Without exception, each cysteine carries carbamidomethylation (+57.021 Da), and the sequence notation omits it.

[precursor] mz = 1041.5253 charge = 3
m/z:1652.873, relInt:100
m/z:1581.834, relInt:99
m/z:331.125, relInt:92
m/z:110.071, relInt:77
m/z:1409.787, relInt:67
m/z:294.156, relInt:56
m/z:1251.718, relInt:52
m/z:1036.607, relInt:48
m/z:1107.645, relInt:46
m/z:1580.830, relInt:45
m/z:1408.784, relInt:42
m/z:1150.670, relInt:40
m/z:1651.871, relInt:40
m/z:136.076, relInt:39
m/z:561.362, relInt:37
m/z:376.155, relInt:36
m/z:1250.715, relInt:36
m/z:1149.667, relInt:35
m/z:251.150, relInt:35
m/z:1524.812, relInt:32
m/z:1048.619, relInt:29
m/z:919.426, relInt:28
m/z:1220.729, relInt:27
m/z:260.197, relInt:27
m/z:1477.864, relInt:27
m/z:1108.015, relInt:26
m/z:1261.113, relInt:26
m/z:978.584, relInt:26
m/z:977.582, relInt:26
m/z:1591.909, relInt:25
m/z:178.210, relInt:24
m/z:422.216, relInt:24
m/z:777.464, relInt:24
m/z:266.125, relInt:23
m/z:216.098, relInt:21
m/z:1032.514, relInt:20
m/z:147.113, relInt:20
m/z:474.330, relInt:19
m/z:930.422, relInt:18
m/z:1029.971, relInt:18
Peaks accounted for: no ion series assigned
Peptide: unknown
Observed mass: 3121.554 Da

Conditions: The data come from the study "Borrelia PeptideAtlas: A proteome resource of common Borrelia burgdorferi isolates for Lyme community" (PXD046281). Species: Borreliella burgdorferi. Sample details: run type: fraction series; strain: B31-5A4; extract: total proteome, high pH reversed-phase fractionation; fraction: fraction 7.